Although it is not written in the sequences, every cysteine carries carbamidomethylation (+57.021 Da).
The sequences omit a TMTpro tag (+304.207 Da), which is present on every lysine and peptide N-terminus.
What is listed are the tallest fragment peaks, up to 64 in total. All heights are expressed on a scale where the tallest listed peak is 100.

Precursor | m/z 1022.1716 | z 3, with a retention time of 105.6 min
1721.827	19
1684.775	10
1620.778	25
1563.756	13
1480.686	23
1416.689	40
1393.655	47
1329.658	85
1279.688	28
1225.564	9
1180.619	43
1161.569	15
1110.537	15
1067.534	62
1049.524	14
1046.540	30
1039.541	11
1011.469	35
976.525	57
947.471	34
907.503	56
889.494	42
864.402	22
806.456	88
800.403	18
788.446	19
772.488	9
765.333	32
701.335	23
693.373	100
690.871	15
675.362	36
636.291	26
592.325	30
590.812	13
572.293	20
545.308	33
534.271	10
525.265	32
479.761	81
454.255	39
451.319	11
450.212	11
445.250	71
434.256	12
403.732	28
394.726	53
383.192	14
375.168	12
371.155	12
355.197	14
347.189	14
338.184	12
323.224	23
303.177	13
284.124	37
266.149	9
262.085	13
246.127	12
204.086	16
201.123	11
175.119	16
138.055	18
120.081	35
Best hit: ESATITCLVTGFSPADVFVQ(+0.98)WM(+15.99)QR - 95%
Modifications: deamidation on Q20 and oxidation on M22
Theoretical neutral mass: 3063.5006 Da
Error: -2.5 ppm
Bonds covered: 20 of 23
Observed mass: 3063.493 Da
Ion assignments: b4 at 693.373; b5 at 806.456; y11-CH4SO at 1329.658; b7 at 1067.534; b6 at 907.503; y11 at 1393.655; b8 at 1180.619; b6-H2O at 889.494; y12-CH4SO at 1416.689; int(PAD) at 284.124; b4-H2O at 675.362; Imm-F at 120.081; y7 at 1011.469; y7-CH4SO at 947.471; y5 at 765.333; b3 at 592.325; y8-CH4SO at 1046.540; b9 at 1279.688; y4 at 636.291; y14-CH4SO at 1620.778; y12 at 1480.686; y5-CH4SO at 701.335; y6 at 864.402; y4-CH4SO at 572.293; b5-H2O at 788.446; y15-CH4SO at 1721.827; y6-CH4SO at 800.403; y1 at 175.119; y9-CH4SO at 1161.569; y8 at 1110.537; b7-H2O at 1049.524; int(PADV) at 383.192; y13-CH4SO at 1563.756; y2 at 303.177; int(TC) at 262.085; int(SPAD) at 371.155; b1 at 434.256; int(ITC) at 375.168; y3 at 450.212; int(VT) at 201.123; a7 at 1039.541; y14 at 1684.775; y9 at 1225.564

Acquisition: Sampled organism(s): Homo sapiens. Proteins were proteolysed with trypsin. The peptide ions were fragmented by HCD; the mass spectrometer was Orbitrap Exploris 480.